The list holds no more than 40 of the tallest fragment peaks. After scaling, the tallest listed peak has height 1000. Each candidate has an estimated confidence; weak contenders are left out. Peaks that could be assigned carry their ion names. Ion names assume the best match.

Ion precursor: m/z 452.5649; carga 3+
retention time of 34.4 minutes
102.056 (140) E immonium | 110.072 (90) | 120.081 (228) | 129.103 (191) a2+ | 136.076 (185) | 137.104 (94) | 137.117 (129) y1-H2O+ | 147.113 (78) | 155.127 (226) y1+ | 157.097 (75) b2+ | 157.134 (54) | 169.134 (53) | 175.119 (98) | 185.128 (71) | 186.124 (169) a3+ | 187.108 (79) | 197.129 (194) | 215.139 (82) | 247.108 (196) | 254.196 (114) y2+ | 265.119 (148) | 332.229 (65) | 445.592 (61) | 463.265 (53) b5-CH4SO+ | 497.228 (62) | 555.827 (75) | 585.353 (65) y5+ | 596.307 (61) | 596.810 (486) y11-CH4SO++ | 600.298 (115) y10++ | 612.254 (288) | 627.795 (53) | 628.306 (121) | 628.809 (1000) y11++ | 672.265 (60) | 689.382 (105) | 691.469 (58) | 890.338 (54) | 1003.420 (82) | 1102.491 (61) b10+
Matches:
- VGGR[+10.0083]M[+15.9949]EDSMLVK[+8.0142] (0.70)
Precursor neutral mass: 1354.673 Da

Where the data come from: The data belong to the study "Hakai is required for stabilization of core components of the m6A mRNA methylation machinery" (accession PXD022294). Source organism: Drosophila melanogaster. Conditions of this sample: strain: S2R+; material: cells; silac mix: Hakai knockdown (heavy) vs lacZ control knockdown (light), forward. Digestion enzyme: trypsin. Run on Q Exactive Plus, fragmented with HCD.